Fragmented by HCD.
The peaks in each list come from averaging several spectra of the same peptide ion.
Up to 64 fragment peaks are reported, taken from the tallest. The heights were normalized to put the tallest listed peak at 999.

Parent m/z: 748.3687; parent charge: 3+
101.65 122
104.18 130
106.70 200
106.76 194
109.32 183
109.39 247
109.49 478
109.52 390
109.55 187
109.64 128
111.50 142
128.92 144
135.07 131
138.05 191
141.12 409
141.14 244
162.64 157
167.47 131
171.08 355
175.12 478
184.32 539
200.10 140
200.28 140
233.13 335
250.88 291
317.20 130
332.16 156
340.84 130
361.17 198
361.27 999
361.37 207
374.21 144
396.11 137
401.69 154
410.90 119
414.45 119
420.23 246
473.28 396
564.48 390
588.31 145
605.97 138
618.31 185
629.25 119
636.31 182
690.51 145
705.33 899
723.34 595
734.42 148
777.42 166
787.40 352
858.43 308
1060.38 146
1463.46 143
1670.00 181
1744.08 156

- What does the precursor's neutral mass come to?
  2242.084 Da, obtained as 3 × (m/z − 1.00728).

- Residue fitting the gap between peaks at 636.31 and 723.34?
  The spacing comes out at 87.03. That corresponds to serine (S), residue mass 87.03.

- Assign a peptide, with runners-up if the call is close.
  (+304.21)-DESSPYAAM(+15.99)LAAQDVAQR
ID confidence: confident

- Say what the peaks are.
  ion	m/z
y1	175.12
y3	374.21
y4	473.28
y5	588.31
y7	787.40
y8	858.43
b1	420.23
b3	636.31
b4	723.34
b4-H2O	705.33
internal PYA	332.16

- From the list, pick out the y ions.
  y1, y3, y4, y5, y7 and y8.

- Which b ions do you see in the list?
  b1, b3 and b4.

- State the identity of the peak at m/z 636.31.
  mz=636.31; ion=b3; description=the first 3 residues (DES), charge 1+

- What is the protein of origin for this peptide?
  Small ribosomal subunit protein uS11z (RPS14A, Q9SIH0), residues 66 to 83; number of other genes with the same peptide: 2.